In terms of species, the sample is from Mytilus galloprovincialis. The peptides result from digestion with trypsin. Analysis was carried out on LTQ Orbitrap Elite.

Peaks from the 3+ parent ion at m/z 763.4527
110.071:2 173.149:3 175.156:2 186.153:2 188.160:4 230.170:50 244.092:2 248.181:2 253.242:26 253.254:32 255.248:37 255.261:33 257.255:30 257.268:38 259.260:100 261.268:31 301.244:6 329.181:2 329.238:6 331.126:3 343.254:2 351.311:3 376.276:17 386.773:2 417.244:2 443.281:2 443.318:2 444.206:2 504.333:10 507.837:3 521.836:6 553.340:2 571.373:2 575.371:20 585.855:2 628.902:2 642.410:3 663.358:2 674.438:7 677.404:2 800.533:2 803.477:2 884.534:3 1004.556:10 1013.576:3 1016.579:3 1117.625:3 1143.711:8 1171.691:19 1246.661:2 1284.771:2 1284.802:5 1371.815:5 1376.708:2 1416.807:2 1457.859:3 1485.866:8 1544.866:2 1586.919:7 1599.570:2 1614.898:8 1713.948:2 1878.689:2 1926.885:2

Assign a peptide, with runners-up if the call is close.
[TMT6plex]-VNK[TMT6plex]LEEISNEVAQK[TMT6plex], probability 99%

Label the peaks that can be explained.
230.170: cleaved tag, 301.244: a1+, 329.238: b1+, 331.126: int. SNE, 376.276: y1+, 443.281: b2+, 444.206: int. EISN, 504.333: y2+, 521.836: b5++, 575.371: y3+, 674.438: y4+, 677.404: b8-H2O++, 800.533: b3+, 803.477: y5+, 1004.556: y7+, 1117.625: y8+, 1143.711: a6+, 1171.691: b6+, 1246.661: y9+, 1284.802: b7+, 1371.815: b8+, 1457.859: a9+, 1485.866: b9+, 1586.919: a10+, 1614.898: b10+, 1713.948: b11+

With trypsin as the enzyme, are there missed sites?
1 left uncut: after K3.

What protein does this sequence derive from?
Vitellogenin (MGAL_10B083961, A0A8B6F3S5), residues 1675 to 1688.